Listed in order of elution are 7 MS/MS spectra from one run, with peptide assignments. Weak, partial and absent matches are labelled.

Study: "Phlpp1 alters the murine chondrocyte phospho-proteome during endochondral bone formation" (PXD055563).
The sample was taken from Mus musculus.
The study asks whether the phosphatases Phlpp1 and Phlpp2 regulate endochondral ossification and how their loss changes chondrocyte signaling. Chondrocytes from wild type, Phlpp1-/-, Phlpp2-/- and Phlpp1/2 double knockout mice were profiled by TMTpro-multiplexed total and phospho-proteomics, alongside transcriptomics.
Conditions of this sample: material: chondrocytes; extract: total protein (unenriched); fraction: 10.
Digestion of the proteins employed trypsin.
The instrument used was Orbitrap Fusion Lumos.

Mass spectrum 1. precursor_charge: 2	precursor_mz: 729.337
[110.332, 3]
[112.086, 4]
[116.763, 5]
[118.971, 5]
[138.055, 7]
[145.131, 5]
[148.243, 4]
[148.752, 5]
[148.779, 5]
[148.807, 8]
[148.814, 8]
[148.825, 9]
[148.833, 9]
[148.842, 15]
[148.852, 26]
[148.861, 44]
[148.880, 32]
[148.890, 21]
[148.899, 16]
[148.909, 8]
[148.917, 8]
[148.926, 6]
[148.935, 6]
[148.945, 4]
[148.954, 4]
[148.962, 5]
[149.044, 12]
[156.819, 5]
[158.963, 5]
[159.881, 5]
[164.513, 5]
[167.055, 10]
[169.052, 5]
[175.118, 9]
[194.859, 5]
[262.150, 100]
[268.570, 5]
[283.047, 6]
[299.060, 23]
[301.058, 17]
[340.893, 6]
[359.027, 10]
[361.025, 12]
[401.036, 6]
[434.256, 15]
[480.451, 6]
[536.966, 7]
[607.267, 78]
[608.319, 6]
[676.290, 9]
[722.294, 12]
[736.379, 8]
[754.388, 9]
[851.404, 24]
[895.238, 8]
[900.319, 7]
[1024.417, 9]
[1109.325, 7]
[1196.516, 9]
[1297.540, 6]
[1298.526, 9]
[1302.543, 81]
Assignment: (+304.21)-ESSQN(+0.98)TEDSR [0.99]
Explained intensity: 33% | Bonds covered: 6 of 9 | Precursor neutral mass: 1456.659 Da
Ion assignments:
[110.332, 3] unknown
[112.086, 4] immonium R-17
[116.763, 5] unknown
[118.971, 5] unknown
[138.055, 7] unknown
[145.131, 5] unknown
[148.243, 4] unknown
[148.752, 5] unknown
[148.779, 5] unknown
[148.807, 8] unknown
[148.814, 8] unknown
[148.825, 9] unknown
[148.833, 9] unknown
[148.842, 15] unknown
[148.852, 26] unknown
[148.861, 44] unknown
[148.880, 32] unknown
[148.890, 21] unknown
[148.899, 16] unknown
[148.909, 8] unknown
[148.917, 8] unknown
[148.926, 6] unknown
[148.935, 6] unknown
[148.945, 4] unknown
[148.954, 4] unknown
[148.962, 5] unknown
[149.044, 12] unknown
[156.819, 5] unknown
[158.963, 5] unknown
[159.881, 5] unknown
[164.513, 5] unknown
[167.055, 10] unknown
[169.052, 5] unknown
[175.118, 9] y1
[194.859, 5] unknown
[262.150, 100] y2
[268.570, 5] unknown
[283.047, 6] unknown
[299.060, 23] unknown
[301.058, 17] unknown
[340.893, 6] unknown
[359.027, 10] unknown
[361.025, 12] unknown
[401.036, 6] unknown
[434.256, 15] b1
[480.451, 6] unknown
[536.966, 7] unknown
[607.267, 78] y5
[608.319, 6] b3
[676.290, 9] unknown
[722.294, 12] y6
[736.379, 8] b4
[754.388, 9] unknown
[851.404, 24] b5
[895.238, 8] unknown
[900.319, 7] unknown
[1024.417, 9] y9
[1109.325, 7] unknown
[1196.516, 9] b8
[1297.540, 6] unknown
[1298.526, 9] unknown
[1302.543, 81] unknown

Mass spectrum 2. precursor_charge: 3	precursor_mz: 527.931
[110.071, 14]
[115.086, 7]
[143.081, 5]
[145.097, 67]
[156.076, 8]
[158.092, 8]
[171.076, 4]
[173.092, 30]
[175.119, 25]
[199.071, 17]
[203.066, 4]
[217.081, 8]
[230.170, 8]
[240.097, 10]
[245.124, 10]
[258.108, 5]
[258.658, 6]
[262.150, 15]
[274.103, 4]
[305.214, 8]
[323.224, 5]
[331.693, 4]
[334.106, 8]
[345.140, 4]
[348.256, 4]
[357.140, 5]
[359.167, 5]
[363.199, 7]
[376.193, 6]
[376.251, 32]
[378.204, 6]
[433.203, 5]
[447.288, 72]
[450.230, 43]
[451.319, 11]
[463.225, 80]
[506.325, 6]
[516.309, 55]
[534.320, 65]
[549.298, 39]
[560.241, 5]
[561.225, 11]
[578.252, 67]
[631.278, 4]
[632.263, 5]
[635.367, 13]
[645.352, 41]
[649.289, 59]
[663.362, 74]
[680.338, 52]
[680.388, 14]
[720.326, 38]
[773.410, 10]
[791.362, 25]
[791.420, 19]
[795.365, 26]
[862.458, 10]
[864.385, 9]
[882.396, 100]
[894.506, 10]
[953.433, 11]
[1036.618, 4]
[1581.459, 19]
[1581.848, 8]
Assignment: (+304.21)-AASEQAAAN(+0.98)SNSR [0.99]
Explained intensity: 62% | Bonds covered: 12 of 12 | Precursor neutral mass: 1580.771 Da
Ion assignments:
[110.071, 14] unknown
[115.086, 7] int AA-28
[143.081, 5] int AA
[145.097, 67] unknown
[156.076, 8] unknown
[158.092, 8] y1-17
[171.076, 4] unknown
[173.092, 30] unknown
[175.119, 25] y1
[199.071, 17] int SE-18
[203.066, 4] int N(+0.98)S
[217.081, 8] int SE
[230.170, 8] unknown
[240.097, 10] int EQ-18
[245.124, 10] y2-17
[258.108, 5] int EQ
[258.658, 6] unknown
[262.150, 15] y2
[274.103, 4] int AN(+0.98)S
[305.214, 8] tag ion
[323.224, 5] unknown
[331.693, 4] unknown
[334.106, 8] unknown
[345.140, 4] int SEQ
[348.256, 4] a1
[357.140, 5] unknown
[359.167, 5] y3-17
[363.199, 7] unknown
[376.193, 6] y3
[376.251, 32] b1
[378.204, 6] unknown
[433.203, 5] unknown
[447.288, 72] b2
[450.230, 43] unknown
[451.319, 11] unknown
[463.225, 80] y4
[506.325, 6] a3
[516.309, 55] b3-18
[534.320, 65] b3
[549.298, 39] unknown
[560.241, 5] y5-18
[561.225, 11] y5-17
[578.252, 67] y5
[631.278, 4] y6-18
[632.263, 5] y6-17
[635.367, 13] a4
[645.352, 41] b4-18
[649.289, 59] y6
[663.362, 74] b4
[680.338, 52] unknown
[680.388, 14] unknown
[720.326, 38] y7
[773.410, 10] b5-18
[791.362, 25] y8
[791.420, 19] b5
[795.365, 26] unknown
[862.458, 10] b6
[864.385, 9] unknown
[882.396, 100] unknown
[894.506, 10] unknown
[953.433, 11] unknown
[1036.618, 4] unknown
[1581.459, 19] unknown
[1581.848, 8] unknown

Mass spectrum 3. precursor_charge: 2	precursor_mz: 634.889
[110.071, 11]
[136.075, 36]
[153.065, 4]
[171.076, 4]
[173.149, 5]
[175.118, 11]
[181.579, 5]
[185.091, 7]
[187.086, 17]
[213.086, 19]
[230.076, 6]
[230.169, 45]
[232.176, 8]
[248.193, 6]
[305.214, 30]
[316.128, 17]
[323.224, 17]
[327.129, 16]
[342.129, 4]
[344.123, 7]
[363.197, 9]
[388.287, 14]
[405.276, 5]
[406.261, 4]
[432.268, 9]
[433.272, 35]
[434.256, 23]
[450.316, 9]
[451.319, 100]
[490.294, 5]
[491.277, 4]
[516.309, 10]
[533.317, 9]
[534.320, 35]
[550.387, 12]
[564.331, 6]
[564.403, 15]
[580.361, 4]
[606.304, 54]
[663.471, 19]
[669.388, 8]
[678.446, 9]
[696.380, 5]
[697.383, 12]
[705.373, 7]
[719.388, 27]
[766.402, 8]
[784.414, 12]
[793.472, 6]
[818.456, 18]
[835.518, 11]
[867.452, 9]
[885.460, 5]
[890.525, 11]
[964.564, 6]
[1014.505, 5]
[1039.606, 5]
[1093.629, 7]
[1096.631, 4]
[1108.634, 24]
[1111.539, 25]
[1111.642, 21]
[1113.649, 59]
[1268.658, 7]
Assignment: (+304.21)-AGGRGNK(+304.21) as its M+1 isotope [0.45] / (+304.21)-TANGGLK(+304.21) [0.10] / anything else [0.45]
The evidence is split between these peptides.
Precursor neutral mass: 1267.763 Da (M+1 peak)
Ion assignments (top candidate):
[110.071, 11] unknown
[136.075, 36] unknown
[153.065, 4] unknown
[171.076, 4] unknown
[173.149, 5] unknown
[175.118, 11] unknown
[181.579, 5] unknown
[185.091, 7] unknown
[187.086, 17] unknown
[213.086, 19] unknown
[230.076, 6] unknown
[230.169, 45] unknown
[232.176, 8] unknown
[248.193, 6] unknown
[305.214, 30] tag ion
[316.128, 17] unknown
[323.224, 17] unknown
[327.129, 16] unknown
[342.129, 4] unknown
[344.123, 7] unknown
[363.197, 9] unknown
[388.287, 14] unknown
[405.276, 5] a2
[406.261, 4] unknown
[432.268, 9] unknown
[433.272, 35] b2
[434.256, 23] unknown
[450.316, 9] unknown
[451.319, 100] y1
[490.294, 5] b3
[491.277, 4] unknown
[516.309, 10] unknown
[533.317, 9] unknown
[534.320, 35] unknown
[550.387, 12] unknown
[564.331, 6] unknown
[564.403, 15] unknown
[580.361, 4] unknown
[606.304, 54] unknown
[663.471, 19] unknown
[669.388, 8] unknown
[678.446, 9] unknown
[696.380, 5] unknown
[697.383, 12] unknown
[705.373, 7] unknown
[719.388, 27] unknown
[766.402, 8] unknown
[784.414, 12] unknown
[793.472, 6] unknown
[818.456, 18] unknown
[835.518, 11] y5
[867.452, 9] unknown
[885.460, 5] unknown
[890.525, 11] unknown
[964.564, 6] unknown
[1014.505, 5] unknown
[1039.606, 5] unknown
[1093.629, 7] unknown
[1096.631, 4] unknown
[1108.634, 24] unknown
[1111.539, 25] unknown
[1111.642, 21] unknown
[1113.649, 59] unknown
[1268.658, 7] unknown

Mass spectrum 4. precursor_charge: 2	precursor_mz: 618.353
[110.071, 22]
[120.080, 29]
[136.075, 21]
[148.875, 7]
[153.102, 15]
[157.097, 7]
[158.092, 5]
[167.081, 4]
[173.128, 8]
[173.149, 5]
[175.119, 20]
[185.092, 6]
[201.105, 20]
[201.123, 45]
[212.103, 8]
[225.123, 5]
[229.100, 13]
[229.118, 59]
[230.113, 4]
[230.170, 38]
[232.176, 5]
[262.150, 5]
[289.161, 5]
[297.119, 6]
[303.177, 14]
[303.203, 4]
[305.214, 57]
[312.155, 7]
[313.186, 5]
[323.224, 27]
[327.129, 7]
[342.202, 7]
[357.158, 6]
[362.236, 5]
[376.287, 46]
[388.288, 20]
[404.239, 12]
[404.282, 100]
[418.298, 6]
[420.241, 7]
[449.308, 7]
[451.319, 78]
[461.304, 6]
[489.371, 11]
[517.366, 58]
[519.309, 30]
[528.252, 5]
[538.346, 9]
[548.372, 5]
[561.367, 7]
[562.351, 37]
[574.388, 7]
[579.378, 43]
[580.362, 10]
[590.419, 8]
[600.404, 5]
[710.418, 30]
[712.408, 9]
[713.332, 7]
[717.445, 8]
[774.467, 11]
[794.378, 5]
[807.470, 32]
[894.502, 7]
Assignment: VELSPMQK(+304.21) [0.99]
Explained intensity: 37% | Bonds covered: 6 of 7 | Precursor neutral mass: 1234.691 Da
Ion assignments:
[110.071, 22] unknown
[120.080, 29] unknown
[136.075, 21] unknown
[148.875, 7] unknown
[153.102, 15] unknown
[157.097, 7] unknown
[158.092, 5] unknown
[167.081, 4] unknown
[173.128, 8] unknown
[173.149, 5] unknown
[175.119, 20] unknown
[185.092, 6] unknown
[201.105, 20] unknown
[201.123, 45] a2
[212.103, 8] unknown
[225.123, 5] unknown
[229.100, 13] unknown
[229.118, 59] b2
[230.113, 4] unknown
[230.170, 38] unknown
[232.176, 5] unknown
[262.150, 5] unknown
[289.161, 5] unknown
[297.119, 6] unknown
[303.177, 14] unknown
[303.203, 4] unknown
[305.214, 57] tag ion
[312.155, 7] unknown
[313.186, 5] unknown
[323.224, 27] unknown
[327.129, 7] unknown
[342.202, 7] b3
[357.158, 6] int PMQ
[362.236, 5] unknown
[376.287, 46] unknown
[388.288, 20] unknown
[404.239, 12] y4^2
[404.282, 100] unknown
[418.298, 6] unknown
[420.241, 7] unknown
[449.308, 7] unknown
[451.319, 78] y1
[461.304, 6] unknown
[489.371, 11] unknown
[517.366, 58] unknown
[519.309, 30] unknown
[528.252, 5] unknown
[538.346, 9] unknown
[548.372, 5] unknown
[561.367, 7] y2-18
[562.351, 37] y2-17
[574.388, 7] unknown
[579.378, 43] y2
[580.362, 10] unknown
[590.419, 8] unknown
[600.404, 5] unknown
[710.418, 30] y3
[712.408, 9] unknown
[713.332, 7] unknown
[717.445, 8] unknown
[774.467, 11] unknown
[794.378, 5] unknown
[807.470, 32] y4
[894.502, 7] y5

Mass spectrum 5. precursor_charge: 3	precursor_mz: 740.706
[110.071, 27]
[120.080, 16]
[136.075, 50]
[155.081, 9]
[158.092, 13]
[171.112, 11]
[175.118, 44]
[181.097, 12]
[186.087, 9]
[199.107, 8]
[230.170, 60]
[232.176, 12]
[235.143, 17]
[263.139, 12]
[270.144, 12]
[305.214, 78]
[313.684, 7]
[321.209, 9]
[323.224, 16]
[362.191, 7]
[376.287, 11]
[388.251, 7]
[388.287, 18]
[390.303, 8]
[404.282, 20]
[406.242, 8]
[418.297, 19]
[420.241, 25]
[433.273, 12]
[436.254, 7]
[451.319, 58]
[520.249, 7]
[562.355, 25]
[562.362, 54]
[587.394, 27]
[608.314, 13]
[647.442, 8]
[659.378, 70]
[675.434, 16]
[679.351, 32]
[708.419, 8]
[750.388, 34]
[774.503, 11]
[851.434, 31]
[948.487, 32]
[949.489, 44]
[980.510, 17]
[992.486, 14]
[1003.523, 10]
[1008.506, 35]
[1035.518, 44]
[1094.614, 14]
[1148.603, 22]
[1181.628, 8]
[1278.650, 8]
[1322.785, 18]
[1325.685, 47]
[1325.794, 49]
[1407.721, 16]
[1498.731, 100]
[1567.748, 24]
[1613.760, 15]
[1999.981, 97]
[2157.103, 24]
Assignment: (+304.21)-M(+15.99)RN(+0.98)GYELSPTAAANFTR [0.90]
Explained intensity: 34% | Bonds covered: 9 of 16 | Precursor neutral mass: 2219.096 Da
Ion assignments:
[110.071, 27] unknown
[120.080, 16] immonium F
[136.075, 50] immonium Y
[155.081, 9] unknown
[158.092, 13] y1-17
[171.112, 11] unknown
[175.118, 44] y1
[181.097, 12] unknown
[186.087, 9] unknown
[199.107, 8] unknown
[230.170, 60] unknown
[232.176, 12] unknown
[235.143, 17] unknown
[263.139, 12] unknown
[270.144, 12] int PTA
[305.214, 78] tag ion
[313.684, 7] unknown
[321.209, 9] unknown
[323.224, 16] unknown
[362.191, 7] b3^2
[376.287, 11] unknown
[388.251, 7] unknown
[388.287, 18] unknown
[390.303, 8] unknown
[404.282, 20] unknown
[406.242, 8] unknown
[418.297, 19] unknown
[420.241, 25] unknown
[433.273, 12] unknown
[436.254, 7] unknown
[451.319, 58] unknown
[520.249, 7] y4-17
[562.355, 25] unknown
[562.362, 54] unknown
[587.394, 27] unknown
[608.314, 13] y5
[647.442, 8] unknown
[659.378, 70] b3-64
[675.434, 16] unknown
[679.351, 32] y6
[708.419, 8] unknown
[750.388, 34] y7
[774.503, 11] unknown
[851.434, 31] y8
[948.487, 32] y9
[949.489, 44] unknown
[980.510, 17] unknown
[992.486, 14] unknown
[1003.523, 10] unknown
[1008.506, 35] b6-64
[1035.518, 44] y10
[1094.614, 14] unknown
[1148.603, 22] y11
[1181.628, 8] unknown
[1278.650, 8] unknown
[1322.785, 18] unknown
[1325.685, 47] unknown
[1325.794, 49] unknown
[1407.721, 16] unknown
[1498.731, 100] unknown
[1567.748, 24] unknown
[1613.760, 15] unknown
[1999.981, 97] unknown
[2157.103, 24] unknown

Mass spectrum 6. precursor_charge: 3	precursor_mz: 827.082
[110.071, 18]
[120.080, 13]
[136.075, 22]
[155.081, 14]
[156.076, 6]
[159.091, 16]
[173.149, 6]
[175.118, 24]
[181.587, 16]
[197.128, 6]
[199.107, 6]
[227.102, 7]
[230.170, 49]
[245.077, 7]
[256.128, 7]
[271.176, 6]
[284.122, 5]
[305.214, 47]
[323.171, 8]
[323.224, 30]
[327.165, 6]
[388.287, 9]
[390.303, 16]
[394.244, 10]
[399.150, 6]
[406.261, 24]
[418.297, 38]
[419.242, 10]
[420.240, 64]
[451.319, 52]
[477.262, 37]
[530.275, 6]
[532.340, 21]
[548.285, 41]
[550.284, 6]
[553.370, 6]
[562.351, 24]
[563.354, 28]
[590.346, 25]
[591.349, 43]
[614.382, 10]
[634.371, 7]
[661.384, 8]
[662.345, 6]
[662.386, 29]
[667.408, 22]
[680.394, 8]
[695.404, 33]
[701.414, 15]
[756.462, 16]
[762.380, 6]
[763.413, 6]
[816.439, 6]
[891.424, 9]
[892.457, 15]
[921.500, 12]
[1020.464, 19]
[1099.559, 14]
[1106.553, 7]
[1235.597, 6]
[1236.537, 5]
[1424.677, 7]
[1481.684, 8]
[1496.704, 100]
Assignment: (+304.21)-LNYPEN(+0.98)GWTPGEDSYK(+304.21) [0.90]
Explained intensity: 30% | Bonds covered: 9 of 15 | Precursor neutral mass: 2478.224 Da
Ion assignments:
[110.071, 18] unknown
[120.080, 13] unknown
[136.075, 22] immonium Y
[155.081, 14] unknown
[156.076, 6] unknown
[159.091, 16] immonium W
[173.149, 6] unknown
[175.118, 24] unknown
[181.587, 16] unknown
[197.128, 6] unknown
[199.107, 6] unknown
[227.102, 7] unknown
[230.170, 49] unknown
[245.077, 7] unknown
[256.128, 7] int TPG
[271.176, 6] unknown
[284.122, 5] int PGE
[305.214, 47] tag ion
[323.171, 8] unknown
[323.224, 30] unknown
[327.165, 6] unknown
[388.287, 9] unknown
[390.303, 16] a1
[394.244, 10] unknown
[399.150, 6] int PEN(+0.98)G
[406.261, 24] unknown
[418.297, 38] b1
[419.242, 10] unknown
[420.240, 64] unknown
[451.319, 52] y1
[477.262, 37] unknown
[530.275, 6] unknown
[532.340, 21] b2
[548.285, 41] unknown
[550.284, 6] y7^2
[553.370, 6] unknown
[562.351, 24] unknown
[563.354, 28] unknown
[590.346, 25] unknown
[591.349, 43] unknown
[614.382, 10] y2
[634.371, 7] unknown
[661.384, 8] unknown
[662.345, 6] unknown
[662.386, 29] unknown
[667.408, 22] a3
[680.394, 8] unknown
[695.404, 33] b3
[701.414, 15] y3
[756.462, 16] unknown
[762.380, 6] unknown
[763.413, 6] unknown
[816.439, 6] y4
[891.424, 9] unknown
[892.457, 15] unknown
[921.500, 12] b5
[1020.464, 19] unknown
[1099.559, 14] y7
[1106.553, 7] unknown
[1235.597, 6] unknown
[1236.537, 5] unknown
[1424.677, 7] unknown
[1481.684, 8] unknown
[1496.704, 100] unknown

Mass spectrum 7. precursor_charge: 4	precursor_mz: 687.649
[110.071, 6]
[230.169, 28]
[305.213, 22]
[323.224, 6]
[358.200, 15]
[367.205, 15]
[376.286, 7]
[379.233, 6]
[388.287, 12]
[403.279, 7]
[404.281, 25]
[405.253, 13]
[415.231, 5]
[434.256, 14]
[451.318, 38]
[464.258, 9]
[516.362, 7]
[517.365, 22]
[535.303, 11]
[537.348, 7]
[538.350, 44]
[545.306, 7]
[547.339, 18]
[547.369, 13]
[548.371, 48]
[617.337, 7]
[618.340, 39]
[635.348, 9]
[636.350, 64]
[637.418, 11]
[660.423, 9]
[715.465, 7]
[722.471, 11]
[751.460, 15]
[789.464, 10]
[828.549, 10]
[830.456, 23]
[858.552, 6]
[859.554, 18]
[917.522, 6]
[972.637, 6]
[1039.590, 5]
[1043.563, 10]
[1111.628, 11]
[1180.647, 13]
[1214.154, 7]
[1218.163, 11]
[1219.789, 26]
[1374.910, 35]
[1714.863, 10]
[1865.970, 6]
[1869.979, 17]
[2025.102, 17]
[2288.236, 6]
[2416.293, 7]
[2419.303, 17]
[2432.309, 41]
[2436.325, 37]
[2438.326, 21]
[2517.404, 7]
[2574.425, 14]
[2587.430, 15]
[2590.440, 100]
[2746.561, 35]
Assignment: (+304.21)-ELIEQLQNK(+304.21)PSDLGTK(+304.21) and a sodium ion in place of a proton (+21.982 Da), position not fixed by the fragments [0.40] / anything else [0.60]
Precursor neutral mass: 2746.567 Da
Ion assignments:
[110.071, 6] unknown
[230.169, 28] unknown
[305.213, 22] tag ion
[323.224, 6] unknown
[358.200, 15] unknown
[367.205, 15] unknown
[376.286, 7] unknown
[379.233, 6] unknown
[388.287, 12] unknown
[403.279, 7] unknown
[404.281, 25] unknown
[405.253, 13] unknown
[415.231, 5] unknown
[434.256, 14] b1
[451.318, 38] y1
[464.258, 9] unknown
[516.362, 7] unknown
[517.365, 22] unknown
[535.303, 11] unknown
[537.348, 7] unknown
[538.350, 44] unknown
[545.306, 7] unknown
[547.339, 18] b2
[547.369, 13] unknown
[548.371, 48] unknown
[617.337, 7] unknown
[618.340, 39] unknown
[635.348, 9] unknown
[636.350, 64] unknown
[637.418, 11] unknown
[660.423, 9] b3
[715.465, 7] unknown
[722.471, 11] y4
[751.460, 15] unknown
[789.464, 10] b4
[828.549, 10] unknown
[830.456, 23] unknown
[858.552, 6] unknown
[859.554, 18] unknown
[917.522, 6] b5
[972.637, 6] unknown
[1039.590, 5] unknown
[1043.563, 10] y7
[1111.628, 11] unknown
[1180.647, 13] unknown
[1214.154, 7] unknown
[1218.163, 11] unknown
[1219.789, 26] unknown
[1374.910, 35] unknown
[1714.863, 10] unknown
[1865.970, 6] unknown
[1869.979, 17] unknown
[2025.102, 17] unknown
[2288.236, 6] unknown
[2416.293, 7] unknown
[2419.303, 17] unknown
[2432.309, 41] unknown
[2436.325, 37] unknown
[2438.326, 21] unknown
[2517.404, 7] unknown
[2574.425, 14] unknown
[2587.430, 15] unknown
[2590.440, 100] unknown
[2746.561, 35] unknown